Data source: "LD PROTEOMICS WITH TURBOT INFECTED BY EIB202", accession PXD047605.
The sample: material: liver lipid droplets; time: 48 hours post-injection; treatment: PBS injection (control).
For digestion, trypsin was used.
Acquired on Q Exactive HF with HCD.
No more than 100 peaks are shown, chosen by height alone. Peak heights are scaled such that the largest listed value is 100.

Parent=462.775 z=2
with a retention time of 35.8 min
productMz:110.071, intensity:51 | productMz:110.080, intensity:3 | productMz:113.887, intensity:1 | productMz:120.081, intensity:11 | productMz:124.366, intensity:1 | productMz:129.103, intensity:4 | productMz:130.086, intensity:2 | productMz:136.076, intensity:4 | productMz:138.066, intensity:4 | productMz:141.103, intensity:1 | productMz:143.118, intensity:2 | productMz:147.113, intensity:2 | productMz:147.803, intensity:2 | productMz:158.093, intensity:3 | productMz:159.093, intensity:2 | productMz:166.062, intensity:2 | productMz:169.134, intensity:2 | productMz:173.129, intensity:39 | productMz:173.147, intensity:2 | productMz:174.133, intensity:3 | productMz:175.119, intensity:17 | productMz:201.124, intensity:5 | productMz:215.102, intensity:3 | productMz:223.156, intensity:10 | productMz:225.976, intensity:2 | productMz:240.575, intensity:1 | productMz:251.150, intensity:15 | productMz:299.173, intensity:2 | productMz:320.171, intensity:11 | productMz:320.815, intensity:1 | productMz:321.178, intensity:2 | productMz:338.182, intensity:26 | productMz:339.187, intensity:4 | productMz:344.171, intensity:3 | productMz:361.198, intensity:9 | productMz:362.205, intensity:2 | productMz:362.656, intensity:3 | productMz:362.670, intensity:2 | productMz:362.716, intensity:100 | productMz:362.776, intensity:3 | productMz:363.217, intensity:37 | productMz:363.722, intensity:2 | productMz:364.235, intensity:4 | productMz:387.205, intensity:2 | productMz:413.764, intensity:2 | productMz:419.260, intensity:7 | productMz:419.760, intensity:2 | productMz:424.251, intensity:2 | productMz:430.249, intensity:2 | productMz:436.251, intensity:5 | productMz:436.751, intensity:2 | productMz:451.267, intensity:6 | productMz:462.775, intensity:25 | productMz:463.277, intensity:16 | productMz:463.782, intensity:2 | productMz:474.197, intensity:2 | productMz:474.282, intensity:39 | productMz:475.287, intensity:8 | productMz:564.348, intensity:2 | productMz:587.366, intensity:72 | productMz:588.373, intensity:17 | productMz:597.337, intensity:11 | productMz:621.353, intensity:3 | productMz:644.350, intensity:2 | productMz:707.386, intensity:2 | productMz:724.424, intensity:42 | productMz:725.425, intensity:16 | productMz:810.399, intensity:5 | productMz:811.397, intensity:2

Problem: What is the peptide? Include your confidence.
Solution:
1) SLHLLWR, confident

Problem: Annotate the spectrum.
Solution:
mz,ion
175.119,y(1)
361.198,y(2)
474.282,y(3)
587.366,y(4)
724.424,y(5)
362.716,y(5)^2
419.260,y(6)^2
201.124,b(2)
338.182,b(3)
451.267,b(4)
564.348,b(5)
158.093,y(1)-NH3
344.171,y(2)-NH3
320.171,b(3)-H2O
173.129,a(2)
462.775,precursor^2
223.156,internal-LH-CO
251.150,internal-LH
364.235,internal-LHL
110.071,imm(H)
159.093,imm(W)
174.133,a(2)+i
321.178,b(3)-H2O+i
339.187,b(3)+i
362.205,y(2)+i
363.217,y(5)^2+i
363.722,y(5)^2+2i
419.760,y(6)^2+i
463.277,precursor^2+i
463.782,precursor^2+2i
475.287,y(3)+i
588.373,y(4)+i
725.425,y(5)+i